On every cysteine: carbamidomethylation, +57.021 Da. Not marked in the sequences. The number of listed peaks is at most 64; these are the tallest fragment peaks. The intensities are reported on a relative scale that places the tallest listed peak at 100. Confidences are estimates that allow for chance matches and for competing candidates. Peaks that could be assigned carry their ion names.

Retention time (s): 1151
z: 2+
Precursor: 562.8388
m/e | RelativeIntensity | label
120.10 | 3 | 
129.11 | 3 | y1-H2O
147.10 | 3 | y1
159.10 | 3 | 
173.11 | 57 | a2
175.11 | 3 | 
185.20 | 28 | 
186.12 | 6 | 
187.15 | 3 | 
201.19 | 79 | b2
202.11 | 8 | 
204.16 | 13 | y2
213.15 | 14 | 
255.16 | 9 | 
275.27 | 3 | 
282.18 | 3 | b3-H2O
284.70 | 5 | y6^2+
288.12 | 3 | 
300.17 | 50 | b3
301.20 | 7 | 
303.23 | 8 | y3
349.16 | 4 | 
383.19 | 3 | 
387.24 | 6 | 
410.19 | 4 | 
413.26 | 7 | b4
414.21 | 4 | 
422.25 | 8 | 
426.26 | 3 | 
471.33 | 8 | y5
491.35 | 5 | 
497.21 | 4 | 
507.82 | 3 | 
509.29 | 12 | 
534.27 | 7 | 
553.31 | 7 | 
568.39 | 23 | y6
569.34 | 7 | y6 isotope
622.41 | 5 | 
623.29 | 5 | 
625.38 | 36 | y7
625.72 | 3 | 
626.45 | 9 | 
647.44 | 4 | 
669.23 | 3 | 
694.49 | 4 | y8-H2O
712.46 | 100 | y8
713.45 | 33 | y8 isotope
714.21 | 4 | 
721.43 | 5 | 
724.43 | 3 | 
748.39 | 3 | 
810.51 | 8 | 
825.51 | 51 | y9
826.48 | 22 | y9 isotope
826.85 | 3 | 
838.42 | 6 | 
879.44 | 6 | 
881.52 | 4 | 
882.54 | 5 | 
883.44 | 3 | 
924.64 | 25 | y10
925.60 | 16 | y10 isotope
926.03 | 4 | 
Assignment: SIVISGPPAVGK, near certain
Theoretical neutral mass: 1123.6601 Da | Backbone bonds with an ion: 9 of 11 | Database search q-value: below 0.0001 | Protein: Cytidylate kinase (cmk, A9A5A2) | Residues: 4-15

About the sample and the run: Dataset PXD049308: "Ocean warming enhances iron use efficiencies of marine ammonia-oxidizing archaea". The sample material stems from Nitrosopumilus maritimus SCM1. Proteins were digested with trypsin. Spectra were acquired on Orbitrap Fusion. The fragment scans are low resolution (about ±0.5 m/z).